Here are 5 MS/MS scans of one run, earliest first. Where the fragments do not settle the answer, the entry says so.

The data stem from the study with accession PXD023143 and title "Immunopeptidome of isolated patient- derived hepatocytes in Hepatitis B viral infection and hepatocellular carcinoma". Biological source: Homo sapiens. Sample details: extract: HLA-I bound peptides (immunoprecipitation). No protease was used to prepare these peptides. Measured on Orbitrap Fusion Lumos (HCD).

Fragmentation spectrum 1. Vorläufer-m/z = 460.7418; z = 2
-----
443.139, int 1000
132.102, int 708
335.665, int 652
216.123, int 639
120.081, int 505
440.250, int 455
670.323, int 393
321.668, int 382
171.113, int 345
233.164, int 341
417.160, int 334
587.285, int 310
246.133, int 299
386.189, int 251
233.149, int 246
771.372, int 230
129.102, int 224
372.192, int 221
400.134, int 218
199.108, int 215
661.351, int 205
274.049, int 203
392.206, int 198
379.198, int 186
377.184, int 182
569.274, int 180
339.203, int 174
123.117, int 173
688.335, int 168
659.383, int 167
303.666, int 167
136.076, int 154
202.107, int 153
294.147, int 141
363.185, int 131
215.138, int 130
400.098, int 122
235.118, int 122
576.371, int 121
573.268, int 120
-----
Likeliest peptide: TPLQM[Oxidation]TTI 90%
Mods: oxidation on M5
Explained intensity: 32%
Protein match: T-cell immunoglobulin and mucin domain-containing protein 4 (TIMD4, Q96H15)
Identified fragments: 132.102: y1 | 233.149: y2 | 199.108: b2 | 440.250: b4 | 587.285: b5 | 688.335: b6 | 215.138: y2-18 | 569.274: b5-18 | 670.323: b6-18 | 771.372: b7-18 | 171.113: a2 | 339.203: internal-PLQ

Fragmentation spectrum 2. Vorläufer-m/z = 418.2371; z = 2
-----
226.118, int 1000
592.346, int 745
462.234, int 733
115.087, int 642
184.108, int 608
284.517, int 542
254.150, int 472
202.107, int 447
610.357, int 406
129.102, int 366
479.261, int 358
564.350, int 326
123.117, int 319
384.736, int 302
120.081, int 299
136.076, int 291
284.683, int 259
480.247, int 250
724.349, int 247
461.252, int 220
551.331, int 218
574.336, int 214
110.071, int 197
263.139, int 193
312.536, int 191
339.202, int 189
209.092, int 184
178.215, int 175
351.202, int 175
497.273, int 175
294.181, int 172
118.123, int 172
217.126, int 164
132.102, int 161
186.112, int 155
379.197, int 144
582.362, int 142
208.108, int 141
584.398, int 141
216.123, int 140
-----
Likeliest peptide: PQIVEHL 35% / GPALPNGPL 25% / something unlisted 40%
More than one sequence is compatible with the scan.
Identified fragments under the best match: 132.102: y1 | 497.273: y4 | 610.357: y5 | 226.118: b2 | 339.202: b3 | 479.261: y4-18 | 592.346: y5-18 | 208.108: b2-18 | 209.092: b2-17 | 110.071: imm H

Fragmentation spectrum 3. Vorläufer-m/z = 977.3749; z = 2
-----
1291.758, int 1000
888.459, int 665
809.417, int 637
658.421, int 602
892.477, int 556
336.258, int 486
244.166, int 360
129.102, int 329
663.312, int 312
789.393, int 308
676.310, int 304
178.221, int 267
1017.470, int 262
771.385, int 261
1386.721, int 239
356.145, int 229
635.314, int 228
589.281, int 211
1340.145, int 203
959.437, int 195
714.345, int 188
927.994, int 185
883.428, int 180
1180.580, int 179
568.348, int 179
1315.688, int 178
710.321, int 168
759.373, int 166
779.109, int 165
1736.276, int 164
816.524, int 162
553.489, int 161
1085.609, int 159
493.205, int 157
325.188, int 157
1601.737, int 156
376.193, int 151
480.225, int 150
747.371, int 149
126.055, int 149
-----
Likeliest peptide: unknown

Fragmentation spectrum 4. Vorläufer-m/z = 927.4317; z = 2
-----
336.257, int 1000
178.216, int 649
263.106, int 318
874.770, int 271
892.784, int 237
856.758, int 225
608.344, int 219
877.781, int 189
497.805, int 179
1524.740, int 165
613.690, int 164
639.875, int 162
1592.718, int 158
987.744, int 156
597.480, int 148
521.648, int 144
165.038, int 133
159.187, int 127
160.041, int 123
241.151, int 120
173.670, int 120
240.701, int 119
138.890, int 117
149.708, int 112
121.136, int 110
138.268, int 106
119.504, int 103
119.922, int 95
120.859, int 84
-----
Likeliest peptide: no confident match

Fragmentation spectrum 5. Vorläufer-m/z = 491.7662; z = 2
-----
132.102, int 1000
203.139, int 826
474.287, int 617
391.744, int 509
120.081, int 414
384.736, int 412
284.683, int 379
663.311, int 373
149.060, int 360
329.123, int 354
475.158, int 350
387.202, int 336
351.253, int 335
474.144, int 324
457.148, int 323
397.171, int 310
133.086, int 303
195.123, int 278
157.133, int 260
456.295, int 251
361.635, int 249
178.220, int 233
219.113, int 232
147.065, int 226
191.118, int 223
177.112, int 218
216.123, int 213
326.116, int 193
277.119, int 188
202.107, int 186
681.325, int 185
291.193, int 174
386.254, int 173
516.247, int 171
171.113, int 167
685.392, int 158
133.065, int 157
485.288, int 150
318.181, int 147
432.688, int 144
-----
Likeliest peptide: FAFESVVAI 80% / something unlisted 20%
Identified fragments: 132.102: y1 | 203.139: y2 | 219.113: b2 | 681.325: b6 | 663.311: b6-18 | 191.118: a2 | 120.081: imm F